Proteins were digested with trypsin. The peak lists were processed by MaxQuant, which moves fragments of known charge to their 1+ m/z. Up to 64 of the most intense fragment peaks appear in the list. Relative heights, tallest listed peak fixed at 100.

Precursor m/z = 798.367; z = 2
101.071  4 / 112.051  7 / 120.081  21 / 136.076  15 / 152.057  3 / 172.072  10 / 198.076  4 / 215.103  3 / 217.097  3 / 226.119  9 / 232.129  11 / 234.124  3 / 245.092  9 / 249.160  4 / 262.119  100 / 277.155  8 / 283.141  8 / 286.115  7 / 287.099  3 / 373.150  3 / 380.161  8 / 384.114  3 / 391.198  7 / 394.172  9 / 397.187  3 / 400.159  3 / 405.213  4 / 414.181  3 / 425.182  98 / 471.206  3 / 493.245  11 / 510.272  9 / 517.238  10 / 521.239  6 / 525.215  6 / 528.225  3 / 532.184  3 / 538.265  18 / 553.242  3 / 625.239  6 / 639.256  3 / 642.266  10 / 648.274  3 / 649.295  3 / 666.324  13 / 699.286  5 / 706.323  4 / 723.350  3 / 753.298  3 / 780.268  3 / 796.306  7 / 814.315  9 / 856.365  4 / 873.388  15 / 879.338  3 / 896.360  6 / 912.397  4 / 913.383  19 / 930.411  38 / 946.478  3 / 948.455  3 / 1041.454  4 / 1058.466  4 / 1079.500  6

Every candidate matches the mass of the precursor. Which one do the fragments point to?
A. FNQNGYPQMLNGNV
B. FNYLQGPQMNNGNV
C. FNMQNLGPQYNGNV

Final answer: B, FNYLQGPQMNNGNV. How many b and y ions match? 2 for A, 13 for B and 2 for C.

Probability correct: 0.99
Peak identities:
y2+ 232.13
y5+ 517.24
y6+ 648.27
y8+ 873.39
y9+ 930.41
y10+ 1058.47
b2+ 262.12
b3+ 425.18
b4+ 538.27
b5+ 666.32
b6+ 723.35
b8+ 948.46
b9+ 1079.50
y2-NH3+ 215.10
y8-NH3+ 856.37
y9-NH3+ 913.38
b2-NH3+ 245.09
b4-NH3+ 521.24
b5-NH3+ 649.30
b6-NH3+ 706.32
a2+ 234.12
a3+ 397.19
a4+ 510.27
internal NG 172.07
internal PQ 226.12
internal YL-CO 249.16
internal YL 277.16
internal QGP 283.14
internal NNG 286.12
internal NYL 391.20
internal NNGN 400.16
internal YLQ 405.21
internal GPQM 414.18
internal PQMN 471.21
internal PQMNNG 642.27
imm(Q) 101.07
imm(F) 120.08
imm(Y) 136.08